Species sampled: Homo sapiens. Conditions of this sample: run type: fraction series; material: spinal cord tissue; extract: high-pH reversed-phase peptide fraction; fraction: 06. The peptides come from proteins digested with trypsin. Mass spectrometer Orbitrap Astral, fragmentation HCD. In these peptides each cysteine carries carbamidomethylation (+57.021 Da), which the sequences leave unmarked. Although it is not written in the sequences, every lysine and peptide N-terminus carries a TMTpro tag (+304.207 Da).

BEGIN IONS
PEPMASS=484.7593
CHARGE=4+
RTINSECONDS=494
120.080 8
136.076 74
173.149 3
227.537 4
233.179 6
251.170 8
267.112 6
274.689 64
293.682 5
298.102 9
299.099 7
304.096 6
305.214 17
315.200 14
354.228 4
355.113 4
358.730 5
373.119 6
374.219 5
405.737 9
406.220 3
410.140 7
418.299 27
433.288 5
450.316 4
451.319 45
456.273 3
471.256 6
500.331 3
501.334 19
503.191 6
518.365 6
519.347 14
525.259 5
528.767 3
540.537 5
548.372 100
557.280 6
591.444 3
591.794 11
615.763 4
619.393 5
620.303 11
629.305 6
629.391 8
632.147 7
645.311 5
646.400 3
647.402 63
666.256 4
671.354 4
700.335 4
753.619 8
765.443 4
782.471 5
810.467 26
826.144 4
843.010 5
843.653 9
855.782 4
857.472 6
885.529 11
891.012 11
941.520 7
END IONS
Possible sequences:
1. LTQYMDGSGMPK, 99%
Modifications: only the fixed ones
Elemental formula: C72[13C]14H140N16[15N]4O25S2
Theoretical neutral mass: 1935.0091 Da
Matched intensity: 63%
Bonds covered: 6 of 11
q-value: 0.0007
Protein: Calcium/calmodulin-dependent protein kinase type II subunit delta (CAMK2D, Q13557)
Residues: 434-445
Species: Homo sapiens
Residues the ladder does not order: M5-M10
Peaks accounted for: y(1) at 451.319; y(2) at 548.372; y(2)^2 at 274.689; y(9)^2 at 645.311; b(1) at 418.299; b(2) at 519.347; b(3) at 647.402; b(4) at 810.467; y(10)-H2O^2 at 700.335; b(2)-H2O at 501.334; b(3)-H2O at 629.391; a(4) at 782.471; int. MDG at 304.096; int. YMD at 410.140; imm. Y at 136.076; whole tag at 305.214